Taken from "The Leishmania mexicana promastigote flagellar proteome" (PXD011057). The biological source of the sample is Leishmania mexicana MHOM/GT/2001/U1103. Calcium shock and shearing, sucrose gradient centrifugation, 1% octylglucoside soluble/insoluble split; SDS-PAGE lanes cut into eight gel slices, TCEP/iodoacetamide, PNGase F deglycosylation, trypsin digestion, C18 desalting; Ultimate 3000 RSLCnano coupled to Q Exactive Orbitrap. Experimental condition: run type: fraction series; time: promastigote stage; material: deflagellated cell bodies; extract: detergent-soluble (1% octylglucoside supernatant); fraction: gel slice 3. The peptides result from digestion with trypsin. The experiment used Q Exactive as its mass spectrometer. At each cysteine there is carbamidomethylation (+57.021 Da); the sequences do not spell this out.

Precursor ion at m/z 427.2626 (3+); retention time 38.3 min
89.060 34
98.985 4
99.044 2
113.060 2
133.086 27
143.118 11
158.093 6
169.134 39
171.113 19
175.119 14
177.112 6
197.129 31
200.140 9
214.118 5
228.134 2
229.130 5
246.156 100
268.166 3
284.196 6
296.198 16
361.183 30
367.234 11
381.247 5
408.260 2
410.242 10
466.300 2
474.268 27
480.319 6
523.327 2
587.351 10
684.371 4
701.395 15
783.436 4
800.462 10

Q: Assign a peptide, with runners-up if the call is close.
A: VAIPVVNILDAR
Estimated probability: 99%

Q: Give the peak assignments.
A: a2 = 143.118 | y1-NH3 = 158.093 | internal-PV-CO = 169.134 | b2 = 171.113 | y1 = 175.119 | internal-PV = 197.129 | internal-NI-CO = 200.140 | internal-VN = 214.118 | internal-NI = 228.134 | y2-NH3 = 229.130 | y2 = 246.156 | b3 = 284.196 | internal-PVV = 296.198 | y3 = 361.183 | b4 = 381.247 | internal-PVVN = 410.242 | y4 = 474.268 | b5 = 480.319 | internal-PVVNI = 523.327 | y5 = 587.351 | y6-NH3 = 684.371 | y6 = 701.395 | y7-NH3 = 783.436 | y7 = 800.462

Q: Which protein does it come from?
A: H(+)-exporting diphosphatase (LMXM_30_1220, E9B1S0), residues 600 to 611.

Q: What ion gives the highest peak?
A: The ion observed at m/z 246.156 is y2. It represents the last 2 residues (AR), charge 1+.